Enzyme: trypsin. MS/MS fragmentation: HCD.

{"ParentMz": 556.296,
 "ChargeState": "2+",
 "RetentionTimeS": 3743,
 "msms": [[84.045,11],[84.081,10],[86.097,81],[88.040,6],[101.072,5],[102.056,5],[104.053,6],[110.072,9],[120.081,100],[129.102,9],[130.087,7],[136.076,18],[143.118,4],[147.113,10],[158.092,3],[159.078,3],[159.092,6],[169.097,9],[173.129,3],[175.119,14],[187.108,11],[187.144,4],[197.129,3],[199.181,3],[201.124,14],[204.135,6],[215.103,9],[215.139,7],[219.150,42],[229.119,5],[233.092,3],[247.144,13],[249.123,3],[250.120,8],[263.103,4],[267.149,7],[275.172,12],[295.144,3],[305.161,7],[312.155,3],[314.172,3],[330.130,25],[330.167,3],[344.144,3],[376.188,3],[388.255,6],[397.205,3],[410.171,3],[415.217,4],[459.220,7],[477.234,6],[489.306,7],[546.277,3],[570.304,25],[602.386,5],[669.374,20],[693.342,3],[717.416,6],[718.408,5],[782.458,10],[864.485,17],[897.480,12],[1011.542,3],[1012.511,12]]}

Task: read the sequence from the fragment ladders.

Since the precursor at m/z 556.296 has charge 2+, its neutral mass is 1110.577 Da.

y series from the C-terminal end, starting value H2O + H+ (19.018):
y1 175.119: +156.101 = R
y? 570.304: +395.185 = a gap, left open
y? 669.374: +99.070 = V
y? 782.458: +113.084 = L/I
y? 897.480: +115.022 = D
y? 1012.511: +115.031 = D
Spacing between the final y ion and MH+: 99.07 = V

Stepping through the b ions from the N-terminus, beginning from a proton (1.007):
b2 215.103: +214.096 = a gap that could be D + V
b3 330.130: +115.027 = D

Sequence with mass gaps: VDDLV[395.185]R. Leu and Ile weigh the same, so both are written L.

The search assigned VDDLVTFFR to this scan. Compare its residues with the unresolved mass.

TFF weighs 395.185, for the gap of 395.185.
The peptide's calculated mass is 1110.571 Da.

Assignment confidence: confident, 99%
Identified fragments: 86.097 -> imm. L/I, 88.040 -> imm. D, 120.081 -> imm. F, 158.092 -> y(1)-NH3+, 173.129 -> VT-CO internal, 175.119 -> y(1)+, 187.108 -> a(2)+, 201.124 -> VT internal, 215.103 -> b(2)+, 229.119 -> DL internal, 249.123 -> TF internal, 267.149 -> FF-CO internal, 295.144 -> FF internal, 305.161 -> y(2)-NH3+, 330.130 -> b(3)+, 344.144 -> DDL internal, 570.304 -> y(4)+, 669.374 -> y(5)+, 782.458 -> y(6)+, 897.480 -> y(7)+, 1012.511 -> y(8)+